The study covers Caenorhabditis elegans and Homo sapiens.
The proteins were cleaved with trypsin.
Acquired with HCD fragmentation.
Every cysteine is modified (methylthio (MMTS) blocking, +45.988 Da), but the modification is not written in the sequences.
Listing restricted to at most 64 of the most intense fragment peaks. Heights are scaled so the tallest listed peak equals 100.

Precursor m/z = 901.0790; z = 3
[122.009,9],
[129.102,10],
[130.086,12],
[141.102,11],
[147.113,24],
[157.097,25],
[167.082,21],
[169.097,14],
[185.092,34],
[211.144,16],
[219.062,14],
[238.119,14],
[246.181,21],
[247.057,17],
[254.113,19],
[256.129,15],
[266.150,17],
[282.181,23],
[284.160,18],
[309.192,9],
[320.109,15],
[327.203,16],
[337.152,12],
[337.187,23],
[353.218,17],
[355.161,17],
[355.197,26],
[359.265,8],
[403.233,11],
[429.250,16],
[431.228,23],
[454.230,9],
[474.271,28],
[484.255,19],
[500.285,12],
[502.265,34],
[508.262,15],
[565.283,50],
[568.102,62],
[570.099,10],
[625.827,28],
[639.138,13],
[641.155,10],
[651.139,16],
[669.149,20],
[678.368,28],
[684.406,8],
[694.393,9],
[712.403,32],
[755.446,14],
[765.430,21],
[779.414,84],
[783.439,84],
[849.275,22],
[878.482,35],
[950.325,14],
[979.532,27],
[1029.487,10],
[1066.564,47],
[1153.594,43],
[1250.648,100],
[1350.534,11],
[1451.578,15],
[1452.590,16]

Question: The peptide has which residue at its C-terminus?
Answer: It is lysine (K).

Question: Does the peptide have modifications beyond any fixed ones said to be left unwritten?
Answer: No.

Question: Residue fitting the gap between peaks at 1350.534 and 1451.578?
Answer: The residue mass of threonine (T) is 101.048, which matches the gap of 101.044.

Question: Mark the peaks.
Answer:
  129.102 y1-18
  130.086 y1-17
  141.102 a2
  147.113 y1
  157.097 int PS-28
  167.082 int PS-18
  169.097 b2
  185.092 int PS
  211.144 int PL
  219.062 int PC-28
  238.119 b3-18
  246.181 y2
  247.057 int PC
  256.129 b3
  266.150 int PSV-18
  282.181 int PLA
  284.160 int PSV
  320.109 int LGC
  327.203 a4
  337.187 b4-18
  355.197 b4
  359.265 y3
  429.250 int FPLA
  431.228 y8-17(2+)
  474.271 a5
  484.255 b5-18
  502.265 b5
  508.262 y4
  565.283 y5
  568.102 int PCCGD
  625.827 y12(2+)
  669.149 int PCCGDT
  678.368 y6
  684.406 a7
  694.393 b7-18
  712.403 b7
  755.446 a8
  765.430 b8-18
  779.414 y7
  783.439 b8
  878.482 y8
  979.532 y9
  1029.487 b10
  1066.564 y10
  1153.594 y11
  1250.648 y12
  1350.534 b13
  1451.578 b14
  1452.590 b14 13C

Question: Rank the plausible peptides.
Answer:
- APSVFPLAPCCGDTPSSTVTLGCLVK, probability 0.99